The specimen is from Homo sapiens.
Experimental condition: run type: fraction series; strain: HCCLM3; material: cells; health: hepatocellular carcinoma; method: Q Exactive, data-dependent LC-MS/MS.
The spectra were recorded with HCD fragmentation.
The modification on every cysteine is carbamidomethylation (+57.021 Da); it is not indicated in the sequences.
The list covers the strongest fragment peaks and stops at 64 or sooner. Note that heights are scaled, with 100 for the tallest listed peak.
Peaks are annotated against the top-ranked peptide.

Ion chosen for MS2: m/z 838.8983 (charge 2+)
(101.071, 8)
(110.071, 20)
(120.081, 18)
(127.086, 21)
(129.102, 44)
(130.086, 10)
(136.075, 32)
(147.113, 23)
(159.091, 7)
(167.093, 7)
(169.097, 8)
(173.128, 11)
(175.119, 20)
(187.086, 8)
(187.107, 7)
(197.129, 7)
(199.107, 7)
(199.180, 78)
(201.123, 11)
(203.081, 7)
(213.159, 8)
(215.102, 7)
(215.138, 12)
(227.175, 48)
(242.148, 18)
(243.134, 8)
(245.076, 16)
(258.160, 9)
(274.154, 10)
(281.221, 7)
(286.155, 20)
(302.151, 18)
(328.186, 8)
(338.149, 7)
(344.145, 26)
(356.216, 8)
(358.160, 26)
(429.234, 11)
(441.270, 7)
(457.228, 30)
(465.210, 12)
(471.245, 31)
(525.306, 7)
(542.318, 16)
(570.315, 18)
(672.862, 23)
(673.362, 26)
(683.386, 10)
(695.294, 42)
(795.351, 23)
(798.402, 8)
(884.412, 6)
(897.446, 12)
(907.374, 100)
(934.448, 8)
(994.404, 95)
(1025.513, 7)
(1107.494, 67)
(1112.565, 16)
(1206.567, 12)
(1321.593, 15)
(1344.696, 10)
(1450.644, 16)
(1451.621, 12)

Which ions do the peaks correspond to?
175.119 = y1, 695.294 = y5, 907.374 = y7, 994.404 = y8, 1107.494 = y9, 1206.567 = y10, 1321.593 = y11, 1450.644 = y12, 227.175 = b2, 356.216 = b3, 471.245 = b4, 570.315 = b5, 683.386 = b6, 199.180 = a2, 542.318 = a5, 173.128 = LS-CO internal, 187.107 = DV-CO internal, 201.123 = LS internal, 213.159 = VL internal, 215.102 = DV internal, 215.138 = IE-CO internal, 243.134 = IE internal, 245.076 = ED internal, 328.186 = DVL internal, 344.145 = EDV internal, 358.160 = IED internal, 457.228 = IEDV internal

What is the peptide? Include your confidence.
  IIEDVLSPDTCVCR (almost certain, 99%)

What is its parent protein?
G-patch domain and KOW motifs-containing protein (GPKOW, Q92917), residues 382 to 395.

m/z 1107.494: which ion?
You are looking at y9 at m/z 1107.494, which corresponds to the last 9 residues (LSPDTCVCR), charge 1+.

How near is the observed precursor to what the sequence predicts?
The calculated value is m/z 838.9027, and the resulting error is -5.3 ppm.